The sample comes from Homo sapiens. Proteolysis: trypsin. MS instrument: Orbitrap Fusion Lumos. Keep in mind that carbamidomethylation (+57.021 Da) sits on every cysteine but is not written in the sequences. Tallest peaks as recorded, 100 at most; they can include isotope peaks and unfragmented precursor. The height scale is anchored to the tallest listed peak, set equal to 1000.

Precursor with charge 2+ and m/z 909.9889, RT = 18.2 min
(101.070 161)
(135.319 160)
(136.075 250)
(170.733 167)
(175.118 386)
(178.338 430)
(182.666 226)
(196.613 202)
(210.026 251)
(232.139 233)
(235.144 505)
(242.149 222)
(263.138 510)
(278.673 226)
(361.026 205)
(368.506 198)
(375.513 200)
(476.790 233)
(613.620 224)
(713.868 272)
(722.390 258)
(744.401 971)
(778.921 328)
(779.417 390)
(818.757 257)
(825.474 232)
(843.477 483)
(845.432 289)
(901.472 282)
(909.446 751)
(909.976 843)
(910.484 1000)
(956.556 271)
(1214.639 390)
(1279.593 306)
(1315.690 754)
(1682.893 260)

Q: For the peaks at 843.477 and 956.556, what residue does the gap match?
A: A residue mass of 113.084, that of leucine or isoleucine (L/I), matches the observed gap of 113.079.

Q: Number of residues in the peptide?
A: 15 residues long.

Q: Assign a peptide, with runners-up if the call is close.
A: YVLQTEELVANKQQR
Confidence: confident

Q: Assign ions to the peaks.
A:
- immonium Q, 101.070
- immonium Y, 136.075
- y1, 175.118
- a2, 235.144
- internal LQ, 242.149
- b2, 263.138
- y12-NH3(2+), 713.868
- y6, 744.401
- y13(2+), 778.921
- y13(2+) 13C, 779.417
- y7, 843.477
- parent-NH3(2+), 901.472
- y8, 956.556
- y10, 1214.639
- y11, 1315.690

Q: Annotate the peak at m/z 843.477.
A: The signal at m/z 843.477 corresponds to y7, namely the last 7 residues (VANKQQR), charge 1+.

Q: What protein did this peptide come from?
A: Semenogelin-1 (SEMG1, P04279), residues 194 to 208.